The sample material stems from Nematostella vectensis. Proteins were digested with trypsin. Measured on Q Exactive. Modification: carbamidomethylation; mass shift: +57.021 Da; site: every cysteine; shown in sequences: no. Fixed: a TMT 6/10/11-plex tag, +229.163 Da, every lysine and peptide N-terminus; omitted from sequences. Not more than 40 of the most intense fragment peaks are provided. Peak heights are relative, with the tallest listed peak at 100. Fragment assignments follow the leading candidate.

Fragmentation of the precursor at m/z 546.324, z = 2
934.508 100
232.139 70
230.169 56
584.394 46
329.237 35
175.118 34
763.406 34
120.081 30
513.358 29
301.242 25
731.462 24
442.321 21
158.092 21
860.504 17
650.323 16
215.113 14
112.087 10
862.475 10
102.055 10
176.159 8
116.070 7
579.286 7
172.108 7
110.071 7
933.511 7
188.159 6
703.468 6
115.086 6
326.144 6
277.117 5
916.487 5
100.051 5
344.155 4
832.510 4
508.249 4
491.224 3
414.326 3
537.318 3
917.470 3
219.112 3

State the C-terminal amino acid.
Arginine, R.

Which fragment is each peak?
175.118 -> y1 | 232.139 -> y2 | 508.249 -> y4 | 579.286 -> y5 | 650.323 -> y6 | 763.406 -> y7 | 329.237 -> b1 | 442.321 -> b2 | 513.358 -> b3 | 584.394 -> b4 | 731.462 -> b5 | 860.504 -> b6 | 158.092 -> y1-17 | 215.113 -> y2-17 | 344.155 -> y3-17 | 491.224 -> y4-17 | 301.242 -> a1 | 414.326 -> a2 | 703.468 -> a5 | 832.510 -> a6 | 537.318 -> parent-18^2 | 219.112 -> internal-AF | 277.117 -> internal-FE | 102.055 -> immonium E | 112.087 -> immonium R-17 | 120.081 -> immonium F | 230.169 -> whole tag

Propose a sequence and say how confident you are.
VIAAFEGR
ID confidence: 99%